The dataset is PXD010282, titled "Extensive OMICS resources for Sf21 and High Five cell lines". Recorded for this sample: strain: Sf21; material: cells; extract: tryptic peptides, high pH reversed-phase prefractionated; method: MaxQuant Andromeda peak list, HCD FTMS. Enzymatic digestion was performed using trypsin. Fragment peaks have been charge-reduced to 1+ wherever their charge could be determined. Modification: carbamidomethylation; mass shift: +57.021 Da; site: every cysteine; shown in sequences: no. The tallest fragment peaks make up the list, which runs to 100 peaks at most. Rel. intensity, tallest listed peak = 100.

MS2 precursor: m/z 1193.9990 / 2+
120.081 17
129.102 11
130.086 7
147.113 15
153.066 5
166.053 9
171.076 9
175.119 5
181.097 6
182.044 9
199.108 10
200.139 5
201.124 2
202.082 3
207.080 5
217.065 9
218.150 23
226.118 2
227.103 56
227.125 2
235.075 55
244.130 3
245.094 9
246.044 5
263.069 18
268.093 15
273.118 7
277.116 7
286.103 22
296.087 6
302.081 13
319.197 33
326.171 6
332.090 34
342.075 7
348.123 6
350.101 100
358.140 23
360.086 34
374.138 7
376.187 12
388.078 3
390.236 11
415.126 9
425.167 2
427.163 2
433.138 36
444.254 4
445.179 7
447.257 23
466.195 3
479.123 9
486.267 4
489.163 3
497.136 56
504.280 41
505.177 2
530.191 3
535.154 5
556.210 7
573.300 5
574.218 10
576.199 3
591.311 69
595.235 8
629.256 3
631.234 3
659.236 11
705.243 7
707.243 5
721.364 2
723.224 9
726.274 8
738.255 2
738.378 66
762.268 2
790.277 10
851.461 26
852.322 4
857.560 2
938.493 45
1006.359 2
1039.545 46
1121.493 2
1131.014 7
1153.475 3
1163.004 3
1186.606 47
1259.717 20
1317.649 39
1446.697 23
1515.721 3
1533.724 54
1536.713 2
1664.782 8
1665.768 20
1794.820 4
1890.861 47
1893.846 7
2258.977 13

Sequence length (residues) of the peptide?
The peptide is 22 residues long.

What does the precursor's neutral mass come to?
The neutral mass is 2385.983 Da, from (m/z − 1.00728) × 2.

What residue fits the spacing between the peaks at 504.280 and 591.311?
Measured gap 87.031 versus residue mass 87.032: a match to serine (S).

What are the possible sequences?
1) M(+15.99)SDM(+15.99)PEMSEMFTSLFSGGATAK	0.99

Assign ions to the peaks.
{"y1 +K": 147.11, "y2 +A": 218.15, "y3 +T": 319.20, "y4 +A": 390.24, "y5 +G": 447.26, "y6 +G": 504.28, "y7 +S": 591.31, "y8 +F": 738.38, "y9 +L": 851.46, "y10 +S": 938.49, "y11 +T": 1039.55, "y12 +F": 1186.61, "y13 +M": 1317.65, "y14 +E": 1446.70, "y15 +S": 1533.72, "y18 +PEM": 1890.86, "b2 +M(+15.99)S": 235.08, "b3 +D": 350.10, "b4 +M(+15.99)": 497.14, "y1-18": 129.10, "y1-17": 130.09, "y2-18": 200.14, "y2-17": 201.12, "y6-18": 486.27, "y7-18": 573.30, "y15-18": 1515.72, "b2-64": 171.08, "b2-18": 217.07, "b3-64": 286.10, "b3-18": 332.09, "b4-64": 433.14, "b4-18": 479.12, "b5-64": 530.19, "b6-64": 659.24, "b7-64": 790.28, "a2": 207.08, "int. PE-28": 199.11, "int. SGG": 202.08, "int. ATA-18": 226.12, "int. PE": 227.10, "int. ATA": 244.13, "int. M(+15.99)P": 245.09, "int. DM(+15.99)": 263.07, "int. SGGA": 273.12, "int. EMS": 348.12, "int. PEM": 358.14, "int. M(+15.99)PE": 374.14, "int. DM(+15.99)PE": 489.16, "int. M(+15.99)PEM": 505.18, "int. PEMSE": 574.22, "immonium F": 120.08}

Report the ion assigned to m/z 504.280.
The peak at m/z 504.280 is assigned to y6, which represents the last 6 residues (GGATAK), charge 1+.

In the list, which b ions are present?
b2, b3 and b4.